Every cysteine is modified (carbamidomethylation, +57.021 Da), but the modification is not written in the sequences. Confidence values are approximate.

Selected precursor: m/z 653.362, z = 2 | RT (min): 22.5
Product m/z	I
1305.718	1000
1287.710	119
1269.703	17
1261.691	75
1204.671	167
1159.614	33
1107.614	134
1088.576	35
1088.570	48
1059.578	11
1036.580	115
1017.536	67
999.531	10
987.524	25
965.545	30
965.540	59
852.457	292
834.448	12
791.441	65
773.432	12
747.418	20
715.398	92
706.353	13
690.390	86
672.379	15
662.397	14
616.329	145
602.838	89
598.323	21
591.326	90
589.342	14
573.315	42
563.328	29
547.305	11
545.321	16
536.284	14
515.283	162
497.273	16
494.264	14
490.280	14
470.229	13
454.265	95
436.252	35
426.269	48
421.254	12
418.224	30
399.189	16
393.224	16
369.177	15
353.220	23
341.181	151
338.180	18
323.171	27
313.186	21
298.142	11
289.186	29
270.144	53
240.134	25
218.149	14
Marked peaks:
y2 218.149
y3 289.186
y4 418.224
y5 515.283
y6 616.329
y7 715.398
y8 852.457
y9 965.540
y10 1036.580
y11 1107.614
y12 1204.671
y12 2+ 602.838
b3 270.144
b4 341.181
b5 454.265
b6 591.326
b7 690.390
b8 791.441
b10 1017.536
b11 1088.576
b12 1159.614
y5-H2O 497.273
y6-H2O 598.323
y8-H2O 834.448
b4-H2O 323.171
b5-H2O 436.252
b6-H2O 573.315
b7-H2O 672.379
b8-H2O 773.432
b10-H2O 999.531
a4 313.186
a5 426.269
a6 563.328
a7 662.397
parent 1305.718
internal PAA 240.134
internal PEA 298.142
internal HVT 338.180
internal PAAI 353.220
internal PEAA 369.177
internal AAIH 393.224
internal TPEA 399.189
internal AIHV 421.254
internal PAAIH 490.280
internal PAAIHV 589.342
Leading candidate: TPAAIHVTPEAAK
Conf.: secure, 99%
Modifications: none
Explained intensity: 89%
From protein: Phosphogluconate dehydratase (edd, A0A0H3CB86)
Species: Caulobacter vibrioides
Residues the ladder does not order: none

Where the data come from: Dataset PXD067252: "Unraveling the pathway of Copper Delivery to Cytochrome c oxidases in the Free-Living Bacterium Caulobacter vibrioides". Material from Caulobacter vibrioides NA1000 was analysed. Sample details: strain: NA1000; material: whole cells. The proteins had been digested by trypsin. Acquired on timsTOF Pro.